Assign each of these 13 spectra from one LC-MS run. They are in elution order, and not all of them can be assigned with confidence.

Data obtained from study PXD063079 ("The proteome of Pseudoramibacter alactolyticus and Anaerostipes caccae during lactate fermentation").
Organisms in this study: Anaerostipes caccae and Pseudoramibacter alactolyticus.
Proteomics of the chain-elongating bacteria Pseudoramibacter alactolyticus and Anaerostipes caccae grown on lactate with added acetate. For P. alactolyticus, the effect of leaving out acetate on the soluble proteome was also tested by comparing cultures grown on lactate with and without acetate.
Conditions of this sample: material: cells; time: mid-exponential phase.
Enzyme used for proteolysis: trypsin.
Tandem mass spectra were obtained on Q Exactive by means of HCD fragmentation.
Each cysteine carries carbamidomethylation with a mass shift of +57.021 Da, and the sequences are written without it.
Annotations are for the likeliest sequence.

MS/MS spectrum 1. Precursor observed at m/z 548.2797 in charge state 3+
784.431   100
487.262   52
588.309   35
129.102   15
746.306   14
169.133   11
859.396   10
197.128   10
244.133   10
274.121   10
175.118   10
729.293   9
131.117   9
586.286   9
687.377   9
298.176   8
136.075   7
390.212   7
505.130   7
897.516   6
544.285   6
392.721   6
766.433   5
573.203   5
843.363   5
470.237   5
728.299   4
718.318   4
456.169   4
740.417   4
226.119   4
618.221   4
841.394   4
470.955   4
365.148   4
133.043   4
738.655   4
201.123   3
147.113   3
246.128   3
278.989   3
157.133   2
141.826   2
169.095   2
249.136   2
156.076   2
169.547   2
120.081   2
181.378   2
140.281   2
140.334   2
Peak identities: 175.118 y1 +R; 390.212 y4 +SGA; 487.262 y5 +P; 244.133 y5++; 588.309 y6 +T; 687.377 y7 +V; 784.431 y8 +P; 392.721 y8++; 897.516 y9 +I; 274.121 b2 +IC; 618.221 b5 +NDN(+0.98); 746.306 b6 +K; 859.396 b7 +I; 470.237 y5-NH3; 766.433 y8-H2O; 728.299 b6-H2O; 729.293 b6-NH3; 365.148 b6-NH3++; 841.394 b7-H2O; 246.128 a2; 718.318 a6; 169.133 internal PV-CO; 197.128 internal PV; 201.123 internal VT; 298.176 internal PVT; 505.130 internal CNDN(+0.98); 133.043 imm. C(cam)
Match: ICNDN(+0.98)KIPVTPSGAR (0.45); or ICN(+0.98)DNKIPVTPSGAR (0.40)
The peaks do not settle the modification site.

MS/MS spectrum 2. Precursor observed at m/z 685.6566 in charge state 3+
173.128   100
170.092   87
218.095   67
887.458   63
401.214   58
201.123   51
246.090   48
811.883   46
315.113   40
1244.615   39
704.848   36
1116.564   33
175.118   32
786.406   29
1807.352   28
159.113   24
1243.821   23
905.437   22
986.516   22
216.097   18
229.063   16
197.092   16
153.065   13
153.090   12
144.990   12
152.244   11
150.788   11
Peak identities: 175.118 y1 +R; 401.214 y3 +PE; 786.406 y6 +KQE; 887.458 y7 +T; 986.516 y8 +V; 1244.615 y10 +EE; 811.883 y13++ +NTY; 246.090 b2 +NM; 229.063 b2-NH3; 315.113 b3-H2O; 218.095 a2; 173.128 internal VT-CO; 201.123 internal VT; 216.097 internal NT
Match: NMSVNTYEEVTKQEPER at M+1 (0.99)

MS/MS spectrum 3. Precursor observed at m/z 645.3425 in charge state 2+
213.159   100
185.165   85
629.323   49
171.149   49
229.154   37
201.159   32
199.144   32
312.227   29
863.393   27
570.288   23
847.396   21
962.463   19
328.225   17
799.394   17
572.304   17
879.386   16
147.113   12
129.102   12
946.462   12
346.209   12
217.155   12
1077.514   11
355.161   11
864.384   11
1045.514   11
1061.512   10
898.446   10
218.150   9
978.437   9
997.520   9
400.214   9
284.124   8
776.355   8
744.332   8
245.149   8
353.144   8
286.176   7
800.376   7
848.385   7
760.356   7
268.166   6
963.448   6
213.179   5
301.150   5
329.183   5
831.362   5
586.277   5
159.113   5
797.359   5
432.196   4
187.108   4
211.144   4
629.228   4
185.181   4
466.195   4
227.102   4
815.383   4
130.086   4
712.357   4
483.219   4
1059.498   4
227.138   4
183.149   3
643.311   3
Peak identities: 147.113 y1 +K; 218.150 y2 +A; 346.209 y3 +Q; 572.304 y5 +PE; 629.323 y6 +G; 879.386 y8 +SM(+31.99); 1077.514 y10 +VV; 213.159 b2 +IV; 312.227 b3 +V; 129.102 y1-H2O; 130.086 y1-NH3; 329.183 y3-NH3; 185.165 a2; 159.113 internal VS-CO; 171.149 internal VV-CO; 187.108 internal VS; 199.144 internal VV; 227.102 internal PE; 268.166 internal VVS-H2O; 284.124 internal GPE; 286.176 internal VVS; 355.161 internal PEQ
Match: IVVVSM(+31.99)GPEQAK (0.55)

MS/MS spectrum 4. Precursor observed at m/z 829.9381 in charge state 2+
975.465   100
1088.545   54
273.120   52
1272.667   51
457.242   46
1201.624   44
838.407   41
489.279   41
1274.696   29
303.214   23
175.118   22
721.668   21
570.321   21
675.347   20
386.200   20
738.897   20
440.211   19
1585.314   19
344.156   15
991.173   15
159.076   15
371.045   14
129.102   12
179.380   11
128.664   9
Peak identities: 175.118 y1 +R; 303.214 y2 +K; 489.279 y4 +GE; 675.347 y6 +AD; 838.407 y7 +Y; 975.465 y8 +H; 1088.545 y9 +L; 1201.624 y10 +L; 1272.667 y11 +A; 159.076 b2 +SA; 273.120 b3 +N; 386.200 b4 +I; 457.242 b5 +A; 570.321 b6 +L; 440.211 b5-NH3
Match: SANIALLHYADGEKR at M+1 (0.99)

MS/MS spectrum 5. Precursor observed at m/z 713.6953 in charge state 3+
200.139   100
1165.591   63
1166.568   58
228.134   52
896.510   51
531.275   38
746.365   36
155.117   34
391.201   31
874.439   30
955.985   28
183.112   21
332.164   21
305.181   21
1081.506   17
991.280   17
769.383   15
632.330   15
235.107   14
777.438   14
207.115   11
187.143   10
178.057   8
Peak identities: 305.181 y3 +GTK; 531.275 y5 +PE; 632.330 y6 +T; 769.383 y7 +H; 1165.591 y11; 874.439 y16++; 955.985 y17++ +Y; 228.134 b2 +NL; 391.201 b3 +Y; 200.139 a2; 235.107 internal YA
Match: NLYAVQFHPEVAHTPEGTK at M+1 (0.90)

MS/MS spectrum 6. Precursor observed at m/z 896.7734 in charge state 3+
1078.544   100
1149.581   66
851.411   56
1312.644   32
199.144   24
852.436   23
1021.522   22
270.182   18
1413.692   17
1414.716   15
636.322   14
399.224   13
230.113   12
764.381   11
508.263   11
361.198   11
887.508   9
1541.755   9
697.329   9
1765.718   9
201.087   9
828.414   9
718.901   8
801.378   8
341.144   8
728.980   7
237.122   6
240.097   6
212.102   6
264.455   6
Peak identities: 361.198 y2 +WR; 508.263 y3 +F; 636.322 y4 +Q; 764.381 y5 +Q; 851.411 y6 +S; 1021.522 y8 +GI; 1078.544 y9 +G; 1149.581 y10 +A; 1312.644 y11 +Y; 1413.692 y12 +T; 1541.755 y13 +Q; 199.144 b2 +VV; 270.182 b3 +A; 399.224 b4 +E; 828.414 b9-H2O; 201.087 internal AE; 212.102 internal TQ-H2O; 230.113 internal TQ
Match: VVAESATSTATQQTYAGGISQQFWR at M+1 (0.98)

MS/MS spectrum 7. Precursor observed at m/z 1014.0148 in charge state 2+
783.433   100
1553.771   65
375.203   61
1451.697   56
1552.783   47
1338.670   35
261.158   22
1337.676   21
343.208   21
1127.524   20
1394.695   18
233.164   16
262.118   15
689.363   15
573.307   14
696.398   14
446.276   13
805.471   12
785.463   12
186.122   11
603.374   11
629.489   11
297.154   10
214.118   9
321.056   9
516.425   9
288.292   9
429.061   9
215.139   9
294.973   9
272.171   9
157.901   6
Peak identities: 272.171 y2 +PR; 343.208 y3 +A; 573.307 y5 +TE; 783.433 y7 +PL; 1127.524 y11; 1337.676 y13 +PL; 1394.695 y14 +G; 1451.697 y15 +G; 1552.783 y16 +T; 261.158 b2 +LF; 375.203 b3 +N; 689.363 b7; 233.164 a2; 186.122 internal NV-CO; 214.118 internal NV; 215.139 internal LT; 262.118 internal FN; 1338.670 y13 iso1
Match: LFNVTGGPLDGGDPLTEAPR at M+1 (0.99)

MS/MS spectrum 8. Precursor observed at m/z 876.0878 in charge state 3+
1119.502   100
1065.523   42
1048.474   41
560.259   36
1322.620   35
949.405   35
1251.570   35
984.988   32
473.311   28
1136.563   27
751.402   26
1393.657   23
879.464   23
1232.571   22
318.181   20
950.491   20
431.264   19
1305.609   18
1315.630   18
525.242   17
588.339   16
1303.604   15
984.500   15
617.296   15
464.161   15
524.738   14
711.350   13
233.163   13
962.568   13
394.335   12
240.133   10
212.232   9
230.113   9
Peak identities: 473.311 y4; 588.339 y5 +D; 751.402 y6 +Y; 879.464 y7 +Q; 950.491 y8 +A; 1065.523 y9 +D; 1136.563 y10 +A; 1251.570 y11 +D; 1322.620 y12 +A; 1393.657 y13 +A; 949.405 b8; 1048.474 b9 +V; 524.738 b9++; 1119.502 b10 +A; 560.259 b10++; 1232.571 b11 +L; 1303.604 b12 +A; 617.296 y11-H2O++; 1305.609 y12-NH3; 318.181 internal FVA; 431.264 internal FVAL; 525.242 b9++ iso1
Match: AQDRESDFVALAADADAQYDQVVK at M+1 (0.99)

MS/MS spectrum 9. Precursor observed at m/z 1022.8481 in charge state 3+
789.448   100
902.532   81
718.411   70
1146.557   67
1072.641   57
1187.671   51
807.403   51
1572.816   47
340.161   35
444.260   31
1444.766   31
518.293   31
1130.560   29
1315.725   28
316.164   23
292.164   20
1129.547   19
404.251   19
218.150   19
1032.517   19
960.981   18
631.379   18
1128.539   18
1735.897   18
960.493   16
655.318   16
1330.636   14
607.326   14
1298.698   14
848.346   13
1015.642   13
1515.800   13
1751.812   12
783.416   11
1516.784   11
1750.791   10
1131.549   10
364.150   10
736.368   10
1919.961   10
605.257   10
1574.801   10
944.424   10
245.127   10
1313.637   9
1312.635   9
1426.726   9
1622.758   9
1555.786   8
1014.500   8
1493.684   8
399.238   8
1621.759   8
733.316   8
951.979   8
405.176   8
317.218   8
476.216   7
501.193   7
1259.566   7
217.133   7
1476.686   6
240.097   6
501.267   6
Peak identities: 218.150 y2 +AK; 317.218 y3 +V; 404.251 y4 +S; 518.293 y5 +N; 631.379 y6 +L; 718.411 y7 +S; 789.448 y8 +A; 902.532 y9 +L; 1072.641 y11 +GL; 1187.671 y12 +N(+0.98); 1315.725 y13 +Q; 1444.766 y14 +E; 1515.800 y15 +A; 1572.816 y16 +G; 1735.897 y17 +Y; 1919.961 y19 +PS; 960.493 y19++; 364.150 b3 +EAY; 736.368 b6 +KPF; 807.403 b7 +A; 1032.517 b10 +PGA; 1146.557 b11 +N; 1330.636 b13 +PS; 1621.759 b16 +YGA; 1750.791 b17 +E; 501.267 y5-NH3; 1298.698 y13-NH3; 1555.786 y16-NH3; 951.979 y19-NH3++; 1014.500 b10-H2O; 1128.539 b11-H2O; 1129.547 b11-NH3; 1312.635 b13-H2O; 1476.686 b14-NH3; 217.133 internal PF-CO; 245.127 internal PF; 292.164 internal YK; 316.164 internal PFA; 340.161 internal PGAN; 405.176 internal PSYG; 444.260 internal KPFA; 476.216 internal PSYGA; 605.257 internal PSYGAE; 1130.560 b11-NH3 iso1; 1313.637 b13-H2O iso1; 1622.758 b16 iso1
Match: EAYKPFAPGANPSYGAEQN(+0.98)GLLASLNSVAK at M+1 (0.90)

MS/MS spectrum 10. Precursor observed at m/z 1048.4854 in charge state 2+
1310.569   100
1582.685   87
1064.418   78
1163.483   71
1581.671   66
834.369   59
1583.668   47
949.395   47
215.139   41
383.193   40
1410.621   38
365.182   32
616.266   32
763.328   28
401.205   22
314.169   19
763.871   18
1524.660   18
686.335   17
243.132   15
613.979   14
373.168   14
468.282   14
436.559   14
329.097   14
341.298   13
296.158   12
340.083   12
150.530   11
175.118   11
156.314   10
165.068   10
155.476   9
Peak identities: 175.118 y1 +R; 616.266 y5; 763.328 y6 +F; 834.369 y7 +A; 949.395 y8 +D; 1064.418 y9 +D; 1163.483 y10 +V; 1310.569 y11 +F; 1524.660 y13 +DV; 1581.671 y14 +G; 243.132 b2 +EL; 314.169 b3 +A; 401.205 b4 +S; 686.335 b7 +LGD; 296.158 b3-H2O; 383.193 b4-H2O; 215.139 a2; 1582.685 y14 iso1
Match: ELASLGDVFVDDAFGSCHR at M+1 (0.99)

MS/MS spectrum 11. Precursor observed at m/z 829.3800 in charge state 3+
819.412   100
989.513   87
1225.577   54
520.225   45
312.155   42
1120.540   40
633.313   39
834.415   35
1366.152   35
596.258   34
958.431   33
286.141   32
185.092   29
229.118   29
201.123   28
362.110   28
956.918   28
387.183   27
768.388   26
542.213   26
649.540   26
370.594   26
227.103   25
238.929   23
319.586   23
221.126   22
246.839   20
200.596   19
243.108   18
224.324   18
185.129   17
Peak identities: 520.225 y4; 633.313 y5 +I; 819.412 y7 +SV; 989.513 y9 +GL; 1120.540 y10 +M; 362.110 b3 +NSC; 958.431 b9; 387.183 y3-H2O; 286.141 internal VDA; 312.155 internal PVD
Match: NSCPVDALTYDEMGLSVIDEEK at M+1 (0.90)

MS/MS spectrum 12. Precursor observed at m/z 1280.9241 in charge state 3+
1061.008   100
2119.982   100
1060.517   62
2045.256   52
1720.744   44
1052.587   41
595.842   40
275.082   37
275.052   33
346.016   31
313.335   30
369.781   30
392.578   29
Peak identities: 2119.982 y17; 1060.517 y17++; 275.082 b2 +NC; 1720.744 b15
Match: NCDSAQSLM(+15.99)DEILQVPQEETKADQWEYQIQAR at M+1 (0.60)

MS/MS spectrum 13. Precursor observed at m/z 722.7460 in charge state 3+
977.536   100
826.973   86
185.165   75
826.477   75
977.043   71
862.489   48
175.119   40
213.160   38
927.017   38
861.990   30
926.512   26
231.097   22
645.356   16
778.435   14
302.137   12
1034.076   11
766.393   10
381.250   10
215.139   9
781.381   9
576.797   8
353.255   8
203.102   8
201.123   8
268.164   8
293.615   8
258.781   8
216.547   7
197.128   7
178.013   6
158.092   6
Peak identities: 175.119 y1 +R; 645.356 y5; 826.477 y14++; 861.990 y15++ +A; 926.512 y16++ +E; 977.043 y17++ +T; 213.160 b2 +VL; 158.092 y1-NH3; 185.165 a2; 197.128 internal LT-H2O; 203.102 internal TE-CO; 215.139 internal LT; 231.097 internal TE; 268.164 internal PGI; 302.137 internal TEA; 381.250 internal PGII; 826.973 y14++ iso1; 862.489 y15++ iso1; 927.017 y16++ iso1
Match: VLTEAPGIILLERDELLDR at M+1 (0.90)